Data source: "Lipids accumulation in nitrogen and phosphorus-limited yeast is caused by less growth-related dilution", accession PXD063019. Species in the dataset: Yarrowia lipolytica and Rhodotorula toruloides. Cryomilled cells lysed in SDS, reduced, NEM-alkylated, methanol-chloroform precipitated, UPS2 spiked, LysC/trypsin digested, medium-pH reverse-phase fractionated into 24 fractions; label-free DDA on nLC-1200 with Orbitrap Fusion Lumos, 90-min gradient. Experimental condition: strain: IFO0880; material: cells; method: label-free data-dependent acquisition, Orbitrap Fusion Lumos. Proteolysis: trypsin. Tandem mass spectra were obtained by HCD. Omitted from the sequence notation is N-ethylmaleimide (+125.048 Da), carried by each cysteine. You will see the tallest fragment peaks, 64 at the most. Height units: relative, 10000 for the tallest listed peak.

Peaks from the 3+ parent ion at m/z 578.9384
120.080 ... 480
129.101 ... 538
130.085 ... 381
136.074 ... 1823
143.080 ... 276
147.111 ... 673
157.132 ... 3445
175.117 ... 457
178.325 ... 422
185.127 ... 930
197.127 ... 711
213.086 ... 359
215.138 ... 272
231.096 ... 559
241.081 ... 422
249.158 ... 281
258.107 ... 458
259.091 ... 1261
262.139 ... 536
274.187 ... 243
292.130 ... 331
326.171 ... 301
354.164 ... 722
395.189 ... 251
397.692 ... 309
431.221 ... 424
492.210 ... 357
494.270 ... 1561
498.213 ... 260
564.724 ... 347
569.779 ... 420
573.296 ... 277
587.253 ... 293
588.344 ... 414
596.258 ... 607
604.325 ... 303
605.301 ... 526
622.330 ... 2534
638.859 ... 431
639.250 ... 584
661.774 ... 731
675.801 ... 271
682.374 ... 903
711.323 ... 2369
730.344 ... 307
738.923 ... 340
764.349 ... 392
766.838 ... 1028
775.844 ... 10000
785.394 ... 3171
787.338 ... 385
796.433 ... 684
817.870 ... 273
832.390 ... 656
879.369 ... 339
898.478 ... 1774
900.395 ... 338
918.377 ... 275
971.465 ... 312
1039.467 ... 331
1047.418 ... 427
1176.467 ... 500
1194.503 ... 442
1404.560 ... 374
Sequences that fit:
1. ALEARPSMDMEELDK: almost certain
PTMs: none | Intensity explained: 47% | Bonds covered: 9 of 14 | Order taken from the database: P6-M8, M10-L13
Interpreted peaks: 129.101 [y1-18], 130.085 [y1-17], 147.111 [y1], 157.132 [a2], 185.127 [b2], 231.096 [internal EE-28], 241.081 [internal EE-18], 259.091 [internal EE], 262.139 [y2], 675.801 [y11(2+)], 711.323 [y12(2+)], 764.349 [y6], 766.838 [y13-18(2+)], 775.844 [y13(2+)], 832.390 [y14(2+)], 879.369 [y7], 971.465 [b9], 1194.503 [y10]